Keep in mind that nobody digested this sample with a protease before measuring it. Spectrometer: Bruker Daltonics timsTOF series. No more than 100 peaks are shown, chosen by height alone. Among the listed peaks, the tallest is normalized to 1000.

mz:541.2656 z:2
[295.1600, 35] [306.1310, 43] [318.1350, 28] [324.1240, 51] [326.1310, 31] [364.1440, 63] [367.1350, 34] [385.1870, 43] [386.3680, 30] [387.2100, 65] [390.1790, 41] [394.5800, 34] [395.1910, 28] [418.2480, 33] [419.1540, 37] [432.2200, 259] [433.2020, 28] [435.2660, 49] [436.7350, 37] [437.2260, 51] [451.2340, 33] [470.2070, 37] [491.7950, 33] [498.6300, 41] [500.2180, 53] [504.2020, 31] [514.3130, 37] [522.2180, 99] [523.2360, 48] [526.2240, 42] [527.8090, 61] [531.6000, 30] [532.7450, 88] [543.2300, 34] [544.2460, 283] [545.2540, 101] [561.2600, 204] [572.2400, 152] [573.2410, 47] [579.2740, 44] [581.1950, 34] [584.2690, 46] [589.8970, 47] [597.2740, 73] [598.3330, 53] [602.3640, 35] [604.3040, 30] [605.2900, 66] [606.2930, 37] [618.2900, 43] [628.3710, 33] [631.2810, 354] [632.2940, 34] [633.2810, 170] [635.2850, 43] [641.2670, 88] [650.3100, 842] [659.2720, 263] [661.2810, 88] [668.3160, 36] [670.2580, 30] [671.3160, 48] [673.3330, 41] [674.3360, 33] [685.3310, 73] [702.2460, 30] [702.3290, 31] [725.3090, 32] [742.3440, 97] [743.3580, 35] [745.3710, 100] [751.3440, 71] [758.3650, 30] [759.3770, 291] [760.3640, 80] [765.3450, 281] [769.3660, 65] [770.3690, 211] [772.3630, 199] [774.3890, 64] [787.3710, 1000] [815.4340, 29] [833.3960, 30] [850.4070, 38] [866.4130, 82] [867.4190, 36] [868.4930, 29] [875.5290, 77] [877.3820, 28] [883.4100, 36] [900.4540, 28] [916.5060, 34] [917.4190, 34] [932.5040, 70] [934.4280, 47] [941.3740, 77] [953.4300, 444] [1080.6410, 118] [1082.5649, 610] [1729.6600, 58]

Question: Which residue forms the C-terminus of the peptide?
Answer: Tyrosine [Y].

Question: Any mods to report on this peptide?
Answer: The answer is no.

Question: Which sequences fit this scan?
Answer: KSTFDAHIY
Estimated confidence: very strong

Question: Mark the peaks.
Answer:
- 295.1600: y2
- 432.2200: y3
- 618.2900: y5
- 765.3450: y6
- 866.4130: y7
- 953.4300: y8
- 579.2740: b5
- 650.3100: b6
- 787.3710: b7
- 900.4540: b8
- 561.2600: b5-H2O
- 632.2940: b6-H2O
- 633.2810: b6-NH3
- 769.3660: b7-H2O
- 385.1870: b7-H2O++
- 883.4100: b8-NH3
- 759.3770: a7
- 532.7450: parent-NH3++
- 324.1240: int. DAH
- 364.1440: int. TFD
- 867.4190: y7 iso1

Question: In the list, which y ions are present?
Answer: y2, y3, y5, y6, y7 and y8.